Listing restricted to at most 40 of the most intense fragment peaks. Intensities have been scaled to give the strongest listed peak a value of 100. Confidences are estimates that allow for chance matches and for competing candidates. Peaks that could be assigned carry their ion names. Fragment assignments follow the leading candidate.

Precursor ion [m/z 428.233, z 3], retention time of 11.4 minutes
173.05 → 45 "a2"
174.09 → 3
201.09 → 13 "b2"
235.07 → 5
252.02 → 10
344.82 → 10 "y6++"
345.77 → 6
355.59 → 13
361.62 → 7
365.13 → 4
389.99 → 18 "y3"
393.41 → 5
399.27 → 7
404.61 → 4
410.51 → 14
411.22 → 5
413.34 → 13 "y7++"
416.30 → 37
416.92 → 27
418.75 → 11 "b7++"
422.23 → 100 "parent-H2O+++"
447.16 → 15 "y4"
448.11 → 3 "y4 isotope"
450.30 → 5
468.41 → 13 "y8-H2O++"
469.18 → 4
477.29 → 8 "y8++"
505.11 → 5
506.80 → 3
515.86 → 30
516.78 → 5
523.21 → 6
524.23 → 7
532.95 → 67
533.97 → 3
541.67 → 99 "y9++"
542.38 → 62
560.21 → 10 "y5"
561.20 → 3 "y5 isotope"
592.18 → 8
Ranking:
#1 SIEQHKLGTNR	near certain
Share of listed intensity explained: 50% | Bond coverage: 7 of 10 | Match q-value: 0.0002

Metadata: Sample details: run type: standard; material: synthetic tryptic peptide pool. MS2 spectra: CID, acquired on Orbitrap Fusion ETD. MS2 resolution: low (0.5 m/z tolerance). These are synthetic peptides, not a digest.